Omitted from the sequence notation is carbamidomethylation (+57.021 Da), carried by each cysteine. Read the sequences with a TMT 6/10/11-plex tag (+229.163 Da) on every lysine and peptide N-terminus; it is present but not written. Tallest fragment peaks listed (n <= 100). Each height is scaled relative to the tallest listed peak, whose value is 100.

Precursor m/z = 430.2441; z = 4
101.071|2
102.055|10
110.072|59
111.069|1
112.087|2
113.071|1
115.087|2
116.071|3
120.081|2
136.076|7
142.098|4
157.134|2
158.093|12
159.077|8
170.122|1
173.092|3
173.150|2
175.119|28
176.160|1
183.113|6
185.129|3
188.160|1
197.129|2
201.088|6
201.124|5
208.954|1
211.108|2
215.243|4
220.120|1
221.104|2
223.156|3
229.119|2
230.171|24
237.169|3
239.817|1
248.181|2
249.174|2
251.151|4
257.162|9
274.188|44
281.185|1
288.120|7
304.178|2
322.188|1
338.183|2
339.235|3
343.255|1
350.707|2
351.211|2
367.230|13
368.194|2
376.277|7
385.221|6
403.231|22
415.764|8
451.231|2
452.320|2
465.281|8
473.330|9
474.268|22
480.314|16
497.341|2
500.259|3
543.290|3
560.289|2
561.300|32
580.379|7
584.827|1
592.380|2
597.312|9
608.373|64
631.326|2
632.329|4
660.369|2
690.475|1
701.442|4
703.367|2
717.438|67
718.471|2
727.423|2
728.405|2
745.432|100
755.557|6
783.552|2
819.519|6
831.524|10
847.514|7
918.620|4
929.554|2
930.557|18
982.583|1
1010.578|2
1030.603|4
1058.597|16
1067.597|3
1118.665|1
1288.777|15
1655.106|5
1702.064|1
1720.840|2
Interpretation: HLQHLAEVSAEVR
Conf.: very high
Modifications: only the fixed ones
Bonds covered: 11 of 12
From protein: Outer kinetochore KNL1 complex subunit ZWINT (ZWINT, O95229)
Assigned peaks: {"101.071": "imm. Q", "102.055": "imm. E", "110.072": "imm. H", "112.087": "imm. R-NH3", "157.134": "internal-LA-CO", "158.093": "y1-NH3", "159.077": "internal-SA", "173.092": "internal-AE-CO", "175.119": "y1", "185.129": "internal-LA", "201.088": "internal-AE", "201.124": "internal-EV-CO", "211.108": "internal-EV-H2O", "223.156": "internal-HL-CO", "229.119": "internal-EV", "230.171": "tag ion", "251.151": "internal-HL", "257.162": "y2-NH3", "274.188": "y2", "288.120": "internal-SAE", "322.188": "internal-HLA", "339.235": "a1", "367.230": "b1", "385.221": "y3-H2O", "403.231": "y3", "451.231": "internal-HLAE", "452.320": "a2", "465.281": "b6²⁺", "474.268": "y4", "480.314": "b2", "543.290": "y5-H2O", "561.300": "y5", "580.379": "a3", "608.373": "b3", "660.369": "y6", "717.438": "a4", "727.423": "b4-H2O", "728.405": "b4-NH3", "745.432": "b4", "929.554": "b6", "1030.603": "a7", "1058.597": "b7"}

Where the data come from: The biological material was derived from Homo sapiens. Recorded for this sample: strain: iPSC line with NKX2-1 GFP and SFTPC tdTomato reporters; material: iPSC-derived alveolar epithelial type 2 cells; genotype: doxycycline-inducible KRAS G12D in AAVS1; extract: whole proteome; tmt mix: doxycycline vs vehicle. The sample was digested using trypsin. Data were collected on Q Exactive HF-X. The peak lists were processed by MaxQuant, which moves fragments of known charge to their 1+ m/z.